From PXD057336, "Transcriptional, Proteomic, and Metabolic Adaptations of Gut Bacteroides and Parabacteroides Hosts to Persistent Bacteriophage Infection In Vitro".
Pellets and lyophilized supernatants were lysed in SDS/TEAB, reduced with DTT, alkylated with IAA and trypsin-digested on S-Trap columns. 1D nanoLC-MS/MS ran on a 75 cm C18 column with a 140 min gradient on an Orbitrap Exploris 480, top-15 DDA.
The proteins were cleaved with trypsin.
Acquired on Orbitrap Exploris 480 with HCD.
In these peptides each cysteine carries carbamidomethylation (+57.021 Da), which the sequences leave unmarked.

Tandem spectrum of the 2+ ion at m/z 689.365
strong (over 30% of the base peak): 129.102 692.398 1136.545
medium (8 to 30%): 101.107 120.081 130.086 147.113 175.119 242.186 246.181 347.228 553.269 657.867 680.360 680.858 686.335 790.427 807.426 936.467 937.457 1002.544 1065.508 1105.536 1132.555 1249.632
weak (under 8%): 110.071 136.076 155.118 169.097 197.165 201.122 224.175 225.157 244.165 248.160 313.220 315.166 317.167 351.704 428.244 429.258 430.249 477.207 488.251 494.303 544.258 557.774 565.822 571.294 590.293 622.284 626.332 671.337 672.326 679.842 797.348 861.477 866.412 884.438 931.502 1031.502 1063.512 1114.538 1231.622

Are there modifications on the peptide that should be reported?
Modifications to report: none.

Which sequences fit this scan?
KLAEEDPTFTVK
How sure: very high
Other contenders: none

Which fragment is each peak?
101.107: a1, 120.081: F immonium, 129.102: y1-H2O, 130.086: y1-NH3, 147.113: y1, 201.122: int. TV, 224.175: b2-H2O, 225.157: b2-NH3, 242.186: b2, 246.181: y2, 313.220: b3, 347.228: y3, 494.303: y4, 557.774: b10-H2O²⁺, 680.360: precursor-H2O²⁺, 680.858: precursor-NH3²⁺, 686.335: b6, 692.398: y6, 807.426: y7, 884.438: b8, 936.467: y8, 1031.502: b9, 1065.508: y9, 1114.538: b10-H2O, 1132.555: b10, 1136.545: y10, 1231.622: b11, 1249.632: y11

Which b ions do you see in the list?
b2, b3, b6, b8, b9, b10 and b11.

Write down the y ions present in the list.
y1, y2, y3, y4, y6, y7, y8, y9, y10 and y11.

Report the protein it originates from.
Elongation factor G (fusA, Q8A474, Bacteroides thetaiotaomicron), residues 433 to 444; it is shared, with other genes numbering 3.

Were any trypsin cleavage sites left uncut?
Uncut after K1; total 1.